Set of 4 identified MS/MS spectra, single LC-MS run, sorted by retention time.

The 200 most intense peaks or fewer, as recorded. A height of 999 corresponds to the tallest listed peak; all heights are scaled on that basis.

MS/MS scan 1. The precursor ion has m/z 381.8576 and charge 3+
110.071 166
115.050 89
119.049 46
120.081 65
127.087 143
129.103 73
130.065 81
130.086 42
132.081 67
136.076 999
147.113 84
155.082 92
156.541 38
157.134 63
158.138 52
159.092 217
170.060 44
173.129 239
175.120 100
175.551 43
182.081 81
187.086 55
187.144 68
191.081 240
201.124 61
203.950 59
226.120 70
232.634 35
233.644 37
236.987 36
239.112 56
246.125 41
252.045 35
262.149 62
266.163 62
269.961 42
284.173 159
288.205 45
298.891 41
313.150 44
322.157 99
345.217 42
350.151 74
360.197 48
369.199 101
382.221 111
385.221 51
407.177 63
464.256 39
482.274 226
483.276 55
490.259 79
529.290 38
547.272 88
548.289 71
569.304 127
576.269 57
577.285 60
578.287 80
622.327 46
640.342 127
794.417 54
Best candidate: YWGPASPTHK (99%)
Elemental formula: C54H74N14O14 | Stretches of unproven order: Y1-W2
Assignments:
immonium Y 136.076
y(4) 482.274
immonium W 159.092
immonium H 110.071
y(2) 284.173
GP-CO internal 127.087
y(6) 640.342
y(5) 569.304
y(7)++ 369.199
a(2) 322.157
GP internal 155.082
y(1) 147.113
b(2) 350.151
y(1)-H2O 129.103
GPA internal 226.120
b(3) 407.177
y(2)-H2O 266.163
y(4) isotope 483.276
y(8) 794.417
y(3) 385.221
y(7)-H2O++ 360.197
y(6)-H2O 622.327
GPAS internal 313.150
y(1)-NH3 130.086
y(4)-H2O 464.256
y(4)-H2O++ 232.634

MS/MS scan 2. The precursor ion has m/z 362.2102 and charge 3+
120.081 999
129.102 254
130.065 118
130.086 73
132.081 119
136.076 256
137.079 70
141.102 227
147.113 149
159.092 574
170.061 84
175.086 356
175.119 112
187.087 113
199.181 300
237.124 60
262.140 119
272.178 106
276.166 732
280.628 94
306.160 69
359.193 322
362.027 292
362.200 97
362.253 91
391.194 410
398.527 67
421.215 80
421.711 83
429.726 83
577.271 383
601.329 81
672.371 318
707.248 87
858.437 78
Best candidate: LLWANKPDK (95%)
Elemental formula: C51H81N13O13 | Stretches of unproven order: N5-K6
Assignments:
immonium W 159.092
y(3) 359.193
y(6) 672.371
a(2) 199.181
y(1)-H2O 129.102
y(1) 147.113
y(2) 262.140
y(7)++ 429.726
y(5) 601.329
y(7)-NH3++ 421.215
y(7) 858.437
y(1)-NH3 130.086

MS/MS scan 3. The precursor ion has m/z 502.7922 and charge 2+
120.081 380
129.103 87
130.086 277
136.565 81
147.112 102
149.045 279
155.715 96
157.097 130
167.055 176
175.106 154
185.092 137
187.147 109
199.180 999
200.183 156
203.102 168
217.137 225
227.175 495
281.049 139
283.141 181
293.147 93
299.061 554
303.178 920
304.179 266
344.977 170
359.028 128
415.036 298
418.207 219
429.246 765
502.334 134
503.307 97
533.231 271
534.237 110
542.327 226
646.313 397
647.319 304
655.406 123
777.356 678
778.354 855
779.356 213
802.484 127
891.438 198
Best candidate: TTFLLPGQK (95%)
Elemental formula: C47H77N11O13 | Stretches of unproven order: P6-Q8
Assignments:
y(4) 429.246
immonium F 120.081
y(1)-NH3 130.086
y(5) 542.327
PGQ internal 283.141
b(2) 203.102
a(2) 175.106
b(2)-H2O 185.092
y(7) 802.484
y(6) 655.406
y(1) 147.112
y(1)-H2O 129.103
Further peaks fit a co-eluting peptide: LLMLDDQR (2+), giving b(2) 227.175, y(2) 303.178, y(3) 418.207, y(4) 533.231, y(5) 646.313, y(6) 777.356

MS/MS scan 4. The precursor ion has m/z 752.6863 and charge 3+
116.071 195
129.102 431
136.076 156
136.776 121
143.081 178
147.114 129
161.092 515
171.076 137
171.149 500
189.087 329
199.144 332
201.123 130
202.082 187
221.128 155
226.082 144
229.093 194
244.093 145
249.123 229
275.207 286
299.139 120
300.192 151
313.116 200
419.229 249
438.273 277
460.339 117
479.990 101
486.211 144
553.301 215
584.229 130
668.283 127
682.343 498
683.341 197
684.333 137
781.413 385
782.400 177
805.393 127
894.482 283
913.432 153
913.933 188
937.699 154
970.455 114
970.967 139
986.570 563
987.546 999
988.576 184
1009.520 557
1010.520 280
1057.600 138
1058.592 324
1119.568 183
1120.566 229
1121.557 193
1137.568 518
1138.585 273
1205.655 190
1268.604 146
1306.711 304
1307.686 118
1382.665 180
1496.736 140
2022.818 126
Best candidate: TSQNSELNNMQDLVEDYKK (99%)
Elemental formula: C93H150N26O37S | Stretches of unproven order: T1-S2, S5-E6, L7-N8
Assignments:
y(8) 1009.520
y(9) 1137.568
a(2) 161.092
y(5) 682.343
y(1)-H2O 129.102
y(6) 781.413
b(2) 189.087
y(2) 275.207
y(7) 894.482
y(8) isotope 1010.520
y(3) 438.273
y(9)-NH3 1120.566
y(4) 553.301
y(5) isotope 683.341
NN internal 229.093
y(15)++ isotope 913.933
NS internal 202.082
y(9)-H2O 1119.568
y(11) 1382.665
immonium Y 136.076
y(15)++ 913.432
y(10) 1268.604
QD internal 244.093
b(2)-H2O 171.076
y(1) 147.114
y(13)++ 805.393
b(3)-H2O 299.139
y(16)++ 970.455

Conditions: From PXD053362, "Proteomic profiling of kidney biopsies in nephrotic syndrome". organism=Homo sapiens. Kidney biopsies from children and adults with idiopathic nephrotic syndrome, classified as minimal change disease or focal segmental glomerulosclerosis across three age groups, were laser-microdissected into glomeruli and tubulointerstitium and analysed by label-free proteomics. The aim was to find proteomic patterns related to histological pattern and age. Sample conditions: material: laser-microdissected kidney biopsy tissue (FFPE); clinical group: idiopathic nephrotic syndrome. The proteins underwent trypsin digestion. The fragmentation method was HCD, and the measurements were made on Orbitrap Exploris 480.